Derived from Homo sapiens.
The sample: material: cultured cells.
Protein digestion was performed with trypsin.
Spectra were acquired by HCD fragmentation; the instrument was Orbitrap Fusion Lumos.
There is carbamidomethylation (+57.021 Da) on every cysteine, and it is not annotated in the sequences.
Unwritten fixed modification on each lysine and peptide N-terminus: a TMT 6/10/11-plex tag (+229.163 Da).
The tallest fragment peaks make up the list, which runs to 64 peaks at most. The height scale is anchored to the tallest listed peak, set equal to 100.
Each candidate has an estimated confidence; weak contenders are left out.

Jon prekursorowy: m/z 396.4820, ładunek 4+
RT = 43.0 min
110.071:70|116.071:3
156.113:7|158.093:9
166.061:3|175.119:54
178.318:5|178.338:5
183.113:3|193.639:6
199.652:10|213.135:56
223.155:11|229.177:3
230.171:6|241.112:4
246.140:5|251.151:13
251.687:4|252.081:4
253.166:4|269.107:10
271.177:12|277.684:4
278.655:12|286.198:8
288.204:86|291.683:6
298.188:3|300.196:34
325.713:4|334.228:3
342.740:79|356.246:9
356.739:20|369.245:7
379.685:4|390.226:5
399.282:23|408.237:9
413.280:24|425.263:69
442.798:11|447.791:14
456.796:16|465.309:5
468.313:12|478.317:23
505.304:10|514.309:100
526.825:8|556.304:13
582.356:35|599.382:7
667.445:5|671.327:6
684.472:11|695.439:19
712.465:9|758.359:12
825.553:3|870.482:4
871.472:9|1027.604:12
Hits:
1. RVNILSDMHLR [99%]
Chemical formula: C65[13C]4H120N21[15N]O18S; Monoisotopic mass: 1581.8976 Da; Bonds covered: 9 of 10; Taxon: Homo sapiens; Order taken from the database: V2-N3
Ions assigned: {"514.309": "b7++", "288.204": "y2+", "110.071": "Imm-H", "425.263": "y3+", "213.135": "y3++", "175.119": "y1+", "582.356": "b3-NH3+", "300.196": "b3++", "413.280": "b5++", "356.739": "b4++", "695.439": "b4-NH3+", "456.796": "b6++", "447.791": "b6-H2O++", "556.304": "y4+", "251.151": "HL internal", "468.313": "b2-NH3+", "758.359": "y6+", "278.655": "y4++", "1027.604": "b7+", "271.177": "y2-NH3+", "684.472": "a4+", "223.155": "HL-CO internal", "269.107": "MH internal", "505.304": "b7-H2O++", "712.465": "b4+", "408.237": "y3-NH3+", "158.093": "y1-NH3+", "599.382": "b3+", "291.683": "b3-NH3++", "671.327": "y5+", "193.639": "b1++", "230.171": "intact tag", "379.685": "y6++", "241.112": "MH-CO internal", "825.553": "b5+"}